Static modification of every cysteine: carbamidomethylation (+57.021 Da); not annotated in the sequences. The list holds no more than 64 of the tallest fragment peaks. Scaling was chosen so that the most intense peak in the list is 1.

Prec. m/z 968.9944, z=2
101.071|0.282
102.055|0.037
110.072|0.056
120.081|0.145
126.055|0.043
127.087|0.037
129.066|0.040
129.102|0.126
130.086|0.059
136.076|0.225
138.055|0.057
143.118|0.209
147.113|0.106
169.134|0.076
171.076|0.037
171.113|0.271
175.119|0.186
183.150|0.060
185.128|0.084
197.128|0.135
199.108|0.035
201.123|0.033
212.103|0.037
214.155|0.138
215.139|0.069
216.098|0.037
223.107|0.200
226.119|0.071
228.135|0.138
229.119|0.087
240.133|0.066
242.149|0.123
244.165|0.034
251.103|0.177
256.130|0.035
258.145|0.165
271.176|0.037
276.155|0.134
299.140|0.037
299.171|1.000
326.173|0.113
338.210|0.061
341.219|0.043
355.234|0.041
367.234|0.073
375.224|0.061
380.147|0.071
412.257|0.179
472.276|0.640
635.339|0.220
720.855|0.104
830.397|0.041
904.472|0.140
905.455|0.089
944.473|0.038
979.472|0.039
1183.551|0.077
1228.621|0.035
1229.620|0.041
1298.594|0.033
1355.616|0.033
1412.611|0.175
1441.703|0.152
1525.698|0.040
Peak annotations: 299.17 = b3, 472.28 = y4, 101.07 = imm(Q), 171.11 = b2, 136.08 = imm(Y), 635.34 = y5, 143.12 = a2, 412.26 = b4, 258.15 = y2-18, 120.08 = imm(F), 228.14 = int. VQ, 214.16 = int. QI-28, 197.13 = int. PV, 276.16 = y2, 129.10 = y1-18, 242.15 = int. QI, 326.17 = int. PVE, 147.11 = y1, 229.12 = int. VE, 1183.55 = y10, 169.13 = int. PV-28, 375.22 = y3, 130.09 = y1-17, 341.22 = int. VQI, 355.23 = int. QIL, 979.47 = y8, 216.10 = int. NT, 102.06 = imm(E), 271.18 = a3, 201.12 = int. VE-28, 1298.59 = y11, 1355.62 = y12
Possible peptides:
#1 AVQILGGN[Deamidated]GFNTEYPVEK [0.99]
Mods: deamidation on N8
Calculated monoisotopic mass: 1935.9578 Da
Backbone bonds with an ion: 12 of 17
Neutral mass: 1935.974 Da
Order not fixed by the main ion series: A1-V2, L5-G6, G9-F10, N11-E13

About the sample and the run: The sample derives from Homo sapiens. Fragmentation by HCD.